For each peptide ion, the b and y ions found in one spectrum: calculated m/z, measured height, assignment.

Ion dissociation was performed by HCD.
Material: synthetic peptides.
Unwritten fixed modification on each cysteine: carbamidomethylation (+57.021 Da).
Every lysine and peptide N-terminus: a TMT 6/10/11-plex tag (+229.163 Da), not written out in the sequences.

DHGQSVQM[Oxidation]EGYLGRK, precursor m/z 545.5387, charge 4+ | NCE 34
mz:241.632 ab:84 b2 2+
mz:270.142 ab:34 b3 2+
mz:295.203 ab:7 y3 2+
mz:334.172 ab:100 b4 2+
mz:345.197 ab:60 b1
mz:351.745 ab:10 y4 2+
mz:376.276 ab:34 y1
mz:377.688 ab:63 b5 2+
mz:427.222 ab:4 b6 2+
mz:433.276 ab:7 y5 2+
mz:461.787 ab:76 y6 2+
mz:482.256 ab:61 b2
mz:491.251 ab:9 b7 2+
mz:526.309 ab:63 y7 2+
mz:539.278 ab:86 b3
mz:599.826 ab:26 y8 2+
mz:663.856 ab:41 y9 2+
mz:667.336 ab:31 b4
mz:702.482 ab:4 y4
mz:713.390 ab:9 y10 2+
mz:754.368 ab:19 b5
mz:756.906 ab:13 y11 2+
mz:853.437 ab:10 b6
mz:922.567 ab:7 y6
mz:981.495 ab:3 b7
mz:1051.610 ab:4 y7

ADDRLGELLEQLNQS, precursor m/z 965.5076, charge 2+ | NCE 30
mz:234.108 ab:14 y2
mz:301.207 ab:9 b1
mz:348.151 ab:15 y3
mz:416.234 ab:68 b2
mz:461.235 ab:6 y4
mz:493.759 ab:6 b7 2+
mz:531.261 ab:49 b3
mz:550.301 ab:6 b8 2+
mz:589.294 ab:8 y5
mz:606.843 ab:11 b9 2+
mz:671.364 ab:45 b10 2+
mz:687.362 ab:7 b4
mz:718.337 ab:3 y6
mz:735.393 ab:80 b11 2+
mz:791.936 ab:60 b12 2+
mz:800.446 ab:12 b5
mz:831.421 ab:3 y7
mz:848.957 ab:85 b13 2+
mz:857.468 ab:31 b6
mz:912.986 ab:100 b14 2+
mz:944.505 ab:4 y8
mz:986.510 ab:13 b7
mz:1099.594 ab:6 b8
mz:1212.679 ab:10 b9
mz:1243.653 ab:1 y11
mz:1341.721 ab:11 b10
mz:1399.754 ab:11 y12
mz:1469.780 ab:6 b11
mz:1514.781 ab:11 y13
mz:1582.864 ab:4 b12
mz:1696.907 ab:2 b13

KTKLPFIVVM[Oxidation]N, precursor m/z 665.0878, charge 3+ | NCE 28
mz:133.061 ab:13 y1
mz:280.096 ab:56 y2
mz:379.165 ab:26 y3
mz:478.233 ab:5 y4
mz:523.370 ab:4 b3 2+
mz:579.913 ab:19 b4 2+
mz:591.317 ab:2 y5
mz:688.476 ab:1 b2
mz:701.973 ab:15 b6 2+
mz:758.515 ab:48 b7 2+
mz:808.049 ab:100 b8 2+
mz:835.438 ab:3 y7
mz:857.584 ab:85 b9 2+
mz:931.101 ab:12 b10 2+

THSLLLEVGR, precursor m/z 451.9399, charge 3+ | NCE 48
mz:175.119 ab:45 y1
mz:232.140 ab:16 y2
mz:234.642 ab:68 b2 2+
mz:278.158 ab:43 b3 2+
mz:331.209 ab:100 y3
mz:334.700 ab:2 b4 2+
mz:460.251 ab:24 y4
mz:468.277 ab:63 b2
mz:555.309 ab:37 b3
mz:573.336 ab:26 y5
mz:668.393 ab:5 b4
mz:686.420 ab:12 y6
mz:799.504 ab:1 y7

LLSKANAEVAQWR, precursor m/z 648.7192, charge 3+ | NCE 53
mz:175.119 ab:100 y1
mz:343.254 ab:92 b1
mz:361.198 ab:18 y2
mz:450.818 ab:15 b4 2+
mz:456.338 ab:31 b2
mz:486.336 ab:12 b5 2+
mz:489.257 ab:7 y3
mz:543.370 ab:51 b3
mz:560.294 ab:10 y4
mz:578.876 ab:15 b7 2+
mz:643.398 ab:15 b8 2+
mz:659.362 ab:15 y5
mz:692.932 ab:2 b9 2+
mz:788.405 ab:4 y6
mz:859.442 ab:3 y7
mz:973.485 ab:3 y8
mz:1044.522 ab:4 y9

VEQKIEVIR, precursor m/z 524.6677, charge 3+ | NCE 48
mz:175.119 ab:100 y1
mz:288.203 ab:8 y2
mz:329.239 ab:21 b1
mz:387.271 ab:21 y3
mz:472.302 ab:47 b4 2+
mz:493.832 ab:1 y6 2+
mz:516.314 ab:7 y4
mz:528.845 ab:14 b5 2+
mz:557.861 ab:3 y7 2+
mz:586.340 ab:11 b3
mz:593.366 ab:24 b6 2+
mz:622.382 ab:3 y8 2+
mz:629.398 ab:7 y5
mz:642.900 ab:2 b7 2+
mz:699.442 ab:3 b8 2+
mz:943.598 ab:1 b4

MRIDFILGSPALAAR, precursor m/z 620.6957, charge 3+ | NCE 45
mz:175.119 ab:31 y1
mz:246.156 ab:4 y2
mz:259.160 ab:16 b2 2+
mz:299.687 ab:3 y6 2+
mz:315.702 ab:2 b3 2+
mz:317.193 ab:7 y3
mz:361.211 ab:5 b1
mz:373.215 ab:100 b4 2+
mz:430.277 ab:9 y4
mz:446.749 ab:11 b5 2+
mz:501.314 ab:11 y5
mz:503.291 ab:7 b6 2+
mz:517.312 ab:3 b2
mz:559.833 ab:3 b7 2+
mz:588.344 ab:4 b8 2+
mz:598.367 ab:13 y6
mz:630.396 ab:1 b3
mz:631.860 ab:5 b9 2+
mz:680.386 ab:1 b10 2+
mz:685.399 ab:3 y7
mz:715.905 ab:1 b11 2+
mz:742.421 ab:14 y8
mz:745.423 ab:12 b4
mz:855.505 ab:8 y9
mz:892.491 ab:4 b5
mz:968.589 ab:1 y10
mz:1005.575 ab:2 b6
mz:1115.657 ab:3 y11

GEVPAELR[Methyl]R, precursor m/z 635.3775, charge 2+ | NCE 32
mz:175.119 ab:100 y1
mz:287.192 ab:6 b1
mz:416.234 ab:30 b2
mz:427.764 ab:3 y7 2+
mz:458.320 ab:17 y3
mz:515.303 ab:37 b3
mz:548.322 ab:34 b8 2+
mz:612.355 ab:3 b4
mz:683.393 ab:8 b5
mz:755.452 ab:13 y6
mz:812.435 ab:31 b6
mz:854.521 ab:8 y7
mz:925.519 ab:10 b7
mz:1095.636 ab:30 b8